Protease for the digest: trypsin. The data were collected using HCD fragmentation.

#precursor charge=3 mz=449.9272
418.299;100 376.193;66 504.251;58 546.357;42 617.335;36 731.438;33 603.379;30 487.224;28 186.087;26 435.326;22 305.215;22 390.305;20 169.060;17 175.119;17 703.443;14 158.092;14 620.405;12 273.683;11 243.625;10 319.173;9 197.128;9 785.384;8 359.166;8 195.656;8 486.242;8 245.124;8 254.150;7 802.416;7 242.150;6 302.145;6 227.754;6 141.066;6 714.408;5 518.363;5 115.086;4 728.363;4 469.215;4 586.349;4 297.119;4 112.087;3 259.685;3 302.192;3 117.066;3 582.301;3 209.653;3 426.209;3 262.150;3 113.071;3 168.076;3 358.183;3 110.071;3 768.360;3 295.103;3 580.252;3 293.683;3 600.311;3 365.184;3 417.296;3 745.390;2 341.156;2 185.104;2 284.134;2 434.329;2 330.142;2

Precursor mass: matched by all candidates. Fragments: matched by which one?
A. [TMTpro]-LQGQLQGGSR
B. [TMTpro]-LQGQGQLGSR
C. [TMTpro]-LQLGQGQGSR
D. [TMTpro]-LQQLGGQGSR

A. Matched b and y ions by option: 12 for A, 10 for B, 7 for C and 7 for D.

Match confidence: high, 99%
What each peak is: y1 (175.119), y2 (262.150), y3 (319.173), y4 (376.193), y5 (504.251), y6 (617.335), y7 (745.390), y8 (802.416), b1 (418.299), b2 (546.357), b3 (603.379), b4 (731.438), y1-NH3 (158.092), y2-NH3 (245.124), y3-NH3 (302.145), y4-H2O (358.183), y4-NH3 (359.166), y5-H2O (486.242), y5-NH3 (487.224), y5-H2O++ (243.625), y6-NH3 (600.311), y7-NH3 (728.363), y8-NH3 (785.384), b3-NH3 (586.349), b4-NH3 (714.408), a1 (390.305), a2 (518.363), a4 (703.443), QG internal (186.087), QL internal (242.150), QGGS internal (330.142), imm. R-NH3 (112.087), cleaved tag (305.215)